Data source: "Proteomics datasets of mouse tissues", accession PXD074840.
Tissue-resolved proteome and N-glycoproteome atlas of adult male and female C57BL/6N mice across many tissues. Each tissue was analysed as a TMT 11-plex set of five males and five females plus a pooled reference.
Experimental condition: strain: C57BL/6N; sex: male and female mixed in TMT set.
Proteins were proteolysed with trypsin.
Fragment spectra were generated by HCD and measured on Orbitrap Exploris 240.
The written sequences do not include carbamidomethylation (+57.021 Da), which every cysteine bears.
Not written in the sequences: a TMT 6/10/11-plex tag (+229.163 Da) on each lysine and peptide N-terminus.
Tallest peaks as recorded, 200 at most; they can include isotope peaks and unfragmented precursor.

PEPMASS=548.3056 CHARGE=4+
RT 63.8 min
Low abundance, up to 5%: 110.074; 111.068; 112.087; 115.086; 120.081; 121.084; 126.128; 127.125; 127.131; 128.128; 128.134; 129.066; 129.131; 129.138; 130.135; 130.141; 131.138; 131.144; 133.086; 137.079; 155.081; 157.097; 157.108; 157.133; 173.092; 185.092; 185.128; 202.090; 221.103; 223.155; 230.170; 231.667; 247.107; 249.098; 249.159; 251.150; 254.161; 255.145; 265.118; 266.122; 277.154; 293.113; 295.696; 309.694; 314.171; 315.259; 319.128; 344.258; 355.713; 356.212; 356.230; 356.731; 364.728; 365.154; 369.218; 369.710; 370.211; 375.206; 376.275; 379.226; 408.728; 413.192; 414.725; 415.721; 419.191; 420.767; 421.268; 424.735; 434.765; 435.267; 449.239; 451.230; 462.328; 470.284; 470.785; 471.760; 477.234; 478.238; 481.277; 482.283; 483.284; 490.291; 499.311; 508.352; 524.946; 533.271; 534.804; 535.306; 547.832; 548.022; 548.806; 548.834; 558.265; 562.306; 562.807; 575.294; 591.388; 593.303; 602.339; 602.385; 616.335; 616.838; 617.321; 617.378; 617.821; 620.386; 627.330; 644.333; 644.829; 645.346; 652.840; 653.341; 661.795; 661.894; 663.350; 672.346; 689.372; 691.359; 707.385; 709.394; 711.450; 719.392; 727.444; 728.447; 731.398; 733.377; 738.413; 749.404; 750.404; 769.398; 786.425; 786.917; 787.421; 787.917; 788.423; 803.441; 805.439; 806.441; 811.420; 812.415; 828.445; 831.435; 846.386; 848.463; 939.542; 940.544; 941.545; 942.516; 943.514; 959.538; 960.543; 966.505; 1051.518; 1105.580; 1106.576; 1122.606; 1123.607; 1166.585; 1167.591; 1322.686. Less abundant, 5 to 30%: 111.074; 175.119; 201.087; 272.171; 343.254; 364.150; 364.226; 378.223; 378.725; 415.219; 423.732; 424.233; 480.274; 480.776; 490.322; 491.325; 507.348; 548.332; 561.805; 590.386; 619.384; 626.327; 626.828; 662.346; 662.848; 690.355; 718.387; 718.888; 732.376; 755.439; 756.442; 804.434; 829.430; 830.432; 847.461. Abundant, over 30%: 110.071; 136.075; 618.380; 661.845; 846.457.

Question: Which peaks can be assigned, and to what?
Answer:
* 175.119 = y1 +R
* 272.171 = y2 +P
* 499.311 = y4 +AR
* 749.404 = y6 +SY
* 375.206 = y6++
* 846.457 = y7 +P
* 423.732 = y7++
* 959.538 = y8 +L
* 480.274 = y8++
* 1122.606 = y9 +Y
* 561.805 = y9++
* 626.327 = y10++ +E
* 1322.686 = y11 +A
* 661.845 = y11++
* 718.387 = y12++ +I
* 786.917 = y13++ +H
* 524.946 = y13+++
* 343.254 = b1 +L
* 490.322 = b2 +F
* 618.380 = b3 +Q
* 755.439 = b4 +H
* 378.223 = b4++
* 434.765 = b5++ +I
* 470.284 = b6++ +A
* 534.804 = b7++ +E
* 616.335 = b8++ +Y
* 157.108 = y1-H2O
* 254.161 = y2-H2O
* 255.145 = y2-NH3
* 482.283 = y4-NH3
* 645.346 = y5-NH3
* 731.398 = y6-H2O
* 732.376 = y6-NH3
* 828.445 = y7-H2O
* 829.430 = y7-NH3
* 414.725 = y7-H2O++
* 415.219 = y7-NH3++
* 942.516 = y8-NH3
* 471.760 = y8-NH3++
* 1105.580 = y9-NH3
* 617.321 = y10-H2O++
* 652.840 = y11-H2O++
* 738.413 = b4-NH3
* 369.218 = b4-H2O++
* 369.710 = b4-NH3++
* 315.259 = a1
* 462.328 = a2
* 590.386 = a3
* 727.444 = a4
* 157.097 = int(PS-CO)
* 157.133 = int(IA-CO)
* 173.092 = int(AE-CO)
* 185.092 = int(PS)
* 185.128 = int(IA)
* 201.087 = int(AE)
* 223.155 = int(HI-CO)
* 249.159 = int(YL-CO)
* 251.150 = int(HI)
* 265.118 = int(EY-CO)
* 277.154 = int(YL)
* 293.113 = int(EY)
* 314.171 = int(IAE)
* 364.150 = int(AEY)
* 413.192 = int(FQH)
* 419.191 = int(PSYA)
* 451.230 = int(HIAE)
* 477.234 = int(IAEY)
* 478.238 = int(SYAR)
* 575.294 = int(PSYAR)
* 672.346 = int(PSYARP)
* 110.071 = immonium H
* 112.087 = immonium R-NH3
* 120.081 = immonium F
* 136.075 = immonium Y
* 230.170 = tag ion
* 126.128 = reporter
* 127.125 = reporter
* 127.131 = reporter
* 128.128 = reporter
* 128.134 = reporter
* 129.131 = reporter
* 129.138 = reporter
* 130.135 = reporter
* 130.141 = reporter
* 131.138 = reporter
* 131.144 = reporter
* 111.074 = immonium H isotope
* 121.084 = immonium F isotope
* 137.079 = immonium Y isotope
* 202.090 = int(AE) isotope
* 266.122 = int(EY-CO) isotope
* 344.258 = b1 isotope
* 365.154 = int(AEY) isotope
* 370.211 = b4-NH3++ isotope
* 378.725 = b4++ isotope
* 379.226 = b4++ 2nd isotope
* 415.721 = y7-NH3++ isotope
* 424.233 = y7++ isotope
* 424.735 = y7++ 2nd isotope
* 435.267 = b5++ isotope
* 470.785 = b6++ isotope
* 480.776 = y8++ isotope
* 481.277 = y8++ 2nd isotope
* 483.284 = y4-NH3 isotope
* 491.325 = b2 isotope
* 535.306 = b7++ isotope
* 562.306 = y9++ isotope
* 562.807 = y9++ 2nd isotope
* 591.388 = a3 isotope
* 616.838 = b8++ isotope
* 619.384 = b3 isotope
* 620.386 = b3 2nd isotope
* 626.828 = y10++ isotope
* 627.330 = y10++ 2nd isotope
* 653.341 = y11-H2O++ isotope
* 662.346 = y11++ isotope
* 662.848 = y11++ 2nd isotope
* 663.350 = y11++ 3rd isotope
* 718.888 = y12++ isotope
* 719.392 = y12++ 2nd isotope
* 728.447 = a4 isotope
* 733.377 = y6-NH3 isotope
* 750.404 = y6 isotope
* 756.442 = b4 isotope
* 830.432 = y7-NH3 isotope
* 831.435 = y7-NH3 2nd isotope
* 847.461 = y7 isotope
* 848.463 = y7 2nd isotope
* 943.514 = y8-NH3 isotope
* 960.543 = y8 isotope
* 1106.576 = y9-NH3 isotope
* 1123.607 = y9 isotope

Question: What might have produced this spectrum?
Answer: LFQHIAEYLPSYARPR
Conf.: 0.99